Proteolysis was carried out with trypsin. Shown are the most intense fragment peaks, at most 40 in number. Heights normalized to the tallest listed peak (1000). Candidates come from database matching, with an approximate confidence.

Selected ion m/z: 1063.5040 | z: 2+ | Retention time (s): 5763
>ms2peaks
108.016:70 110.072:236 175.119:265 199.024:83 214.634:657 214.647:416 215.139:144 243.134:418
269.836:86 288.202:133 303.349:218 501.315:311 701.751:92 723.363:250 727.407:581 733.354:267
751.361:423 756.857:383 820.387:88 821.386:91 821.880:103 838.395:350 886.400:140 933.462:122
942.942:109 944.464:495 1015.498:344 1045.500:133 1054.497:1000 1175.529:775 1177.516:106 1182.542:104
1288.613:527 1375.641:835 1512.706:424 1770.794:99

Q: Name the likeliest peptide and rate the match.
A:
1. EILEEHSLC[+57.0215]AGC[+57.0215]PEAAALR	highly likely
2. ELLEEHSLC[+57.0215]AGC[+57.0215]PEAAALR	less likely
The sequence fits with Ile and with Leu.

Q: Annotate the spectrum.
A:
- imm(H), 110.072
- y1, 175.119
- a2, 215.139
- b2, 243.134
- y2, 288.202
- y5, 501.315
- a6, 723.363
- y7, 727.407
- b6-H2O, 733.354
- b6, 751.361
- y14++, 756.857
- b7-H2O, 820.387
- y15++, 821.386
- b7, 838.395
- b8-H2O, 933.462
- y9, 944.464
- y10, 1015.498
- parent-H2O++, 1054.497
- y11, 1175.529
- b10, 1182.542
- y12, 1288.613
- y13, 1375.641
- y14, 1512.706
- y16, 1770.794

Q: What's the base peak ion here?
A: The signal at m/z 1054.497 is annotated parent-H2O++: the whole peptide after loss of water.

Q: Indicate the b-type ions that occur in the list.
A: b2, b6, b7 and b10.

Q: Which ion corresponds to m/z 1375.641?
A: m/z 1375.641 is due to y13, that is, the last 13 residues (SLCAGCPEAAALR), charge 1+.